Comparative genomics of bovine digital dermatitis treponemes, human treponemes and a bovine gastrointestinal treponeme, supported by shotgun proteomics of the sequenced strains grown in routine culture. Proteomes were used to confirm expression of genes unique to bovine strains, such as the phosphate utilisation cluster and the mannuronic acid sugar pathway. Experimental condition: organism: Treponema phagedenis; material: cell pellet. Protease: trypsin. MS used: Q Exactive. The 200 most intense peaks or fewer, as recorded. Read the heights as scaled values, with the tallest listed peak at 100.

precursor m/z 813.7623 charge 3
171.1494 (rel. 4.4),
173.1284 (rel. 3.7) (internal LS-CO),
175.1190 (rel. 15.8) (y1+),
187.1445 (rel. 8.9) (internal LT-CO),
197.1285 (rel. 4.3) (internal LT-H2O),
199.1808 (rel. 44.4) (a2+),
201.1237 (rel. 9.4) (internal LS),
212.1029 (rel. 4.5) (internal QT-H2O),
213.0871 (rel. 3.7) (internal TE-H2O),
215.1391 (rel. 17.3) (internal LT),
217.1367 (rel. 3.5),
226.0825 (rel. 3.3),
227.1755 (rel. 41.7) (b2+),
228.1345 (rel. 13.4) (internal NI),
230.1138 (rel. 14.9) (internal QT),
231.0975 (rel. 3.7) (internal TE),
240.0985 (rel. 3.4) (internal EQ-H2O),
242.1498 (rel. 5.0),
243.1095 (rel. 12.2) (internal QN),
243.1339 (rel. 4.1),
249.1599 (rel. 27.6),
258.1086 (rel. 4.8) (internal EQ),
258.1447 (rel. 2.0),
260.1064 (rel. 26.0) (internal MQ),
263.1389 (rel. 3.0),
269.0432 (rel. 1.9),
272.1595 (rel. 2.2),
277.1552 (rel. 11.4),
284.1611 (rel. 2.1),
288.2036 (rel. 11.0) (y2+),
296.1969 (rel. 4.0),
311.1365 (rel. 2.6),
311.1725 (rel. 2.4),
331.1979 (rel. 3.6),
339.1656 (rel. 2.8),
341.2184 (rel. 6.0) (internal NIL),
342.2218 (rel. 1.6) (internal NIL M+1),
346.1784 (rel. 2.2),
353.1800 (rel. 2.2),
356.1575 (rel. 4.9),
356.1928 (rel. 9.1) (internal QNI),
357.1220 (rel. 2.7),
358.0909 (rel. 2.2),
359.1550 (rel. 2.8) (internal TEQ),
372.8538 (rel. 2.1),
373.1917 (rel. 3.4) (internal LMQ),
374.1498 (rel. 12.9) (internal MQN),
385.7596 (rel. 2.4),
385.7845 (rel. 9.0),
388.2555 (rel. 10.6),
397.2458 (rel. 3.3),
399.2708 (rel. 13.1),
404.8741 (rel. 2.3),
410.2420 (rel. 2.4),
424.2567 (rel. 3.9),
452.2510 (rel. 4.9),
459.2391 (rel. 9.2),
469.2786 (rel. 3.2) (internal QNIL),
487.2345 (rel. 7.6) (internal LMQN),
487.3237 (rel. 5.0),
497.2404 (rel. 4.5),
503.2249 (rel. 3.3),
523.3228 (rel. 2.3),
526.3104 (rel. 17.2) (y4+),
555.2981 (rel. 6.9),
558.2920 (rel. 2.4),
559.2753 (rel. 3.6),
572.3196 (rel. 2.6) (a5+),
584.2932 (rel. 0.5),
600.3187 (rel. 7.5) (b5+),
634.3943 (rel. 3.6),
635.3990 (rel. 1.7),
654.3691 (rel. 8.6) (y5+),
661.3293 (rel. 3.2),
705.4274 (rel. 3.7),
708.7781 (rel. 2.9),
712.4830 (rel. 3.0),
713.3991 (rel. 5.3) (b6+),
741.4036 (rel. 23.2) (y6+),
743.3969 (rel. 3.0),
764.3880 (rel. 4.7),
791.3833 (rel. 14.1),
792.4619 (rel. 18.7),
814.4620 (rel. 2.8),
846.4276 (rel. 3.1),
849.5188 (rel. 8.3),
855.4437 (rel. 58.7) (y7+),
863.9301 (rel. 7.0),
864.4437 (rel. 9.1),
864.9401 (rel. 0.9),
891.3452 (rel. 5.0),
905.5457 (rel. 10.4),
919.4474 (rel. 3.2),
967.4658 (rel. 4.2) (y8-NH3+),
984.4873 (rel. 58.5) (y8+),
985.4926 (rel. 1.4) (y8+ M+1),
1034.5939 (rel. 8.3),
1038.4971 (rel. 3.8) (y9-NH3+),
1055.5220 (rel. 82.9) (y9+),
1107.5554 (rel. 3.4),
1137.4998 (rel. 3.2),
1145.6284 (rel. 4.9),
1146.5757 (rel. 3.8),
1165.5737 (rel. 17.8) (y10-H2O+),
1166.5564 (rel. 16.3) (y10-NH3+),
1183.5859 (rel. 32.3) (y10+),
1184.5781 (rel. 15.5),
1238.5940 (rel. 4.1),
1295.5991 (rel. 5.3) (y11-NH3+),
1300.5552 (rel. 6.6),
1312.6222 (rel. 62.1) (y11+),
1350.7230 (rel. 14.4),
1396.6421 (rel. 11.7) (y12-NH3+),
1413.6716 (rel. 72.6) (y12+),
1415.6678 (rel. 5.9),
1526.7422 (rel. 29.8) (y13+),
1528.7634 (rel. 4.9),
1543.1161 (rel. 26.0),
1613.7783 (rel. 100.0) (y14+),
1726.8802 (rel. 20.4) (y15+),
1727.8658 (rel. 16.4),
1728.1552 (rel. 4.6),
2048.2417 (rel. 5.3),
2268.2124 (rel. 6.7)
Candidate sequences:
#1 ILMQNILSLTEQAENSQTHIR, probability 0.99
Mods: none | Elemental formula: C103H175N31O35S | Precursor mass error: +2.6 ppm | Intensity explained: 68% | Bonds covered: 16 of 20 | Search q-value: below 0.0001 | Stretches of unproven order: M3-N5, T18-H19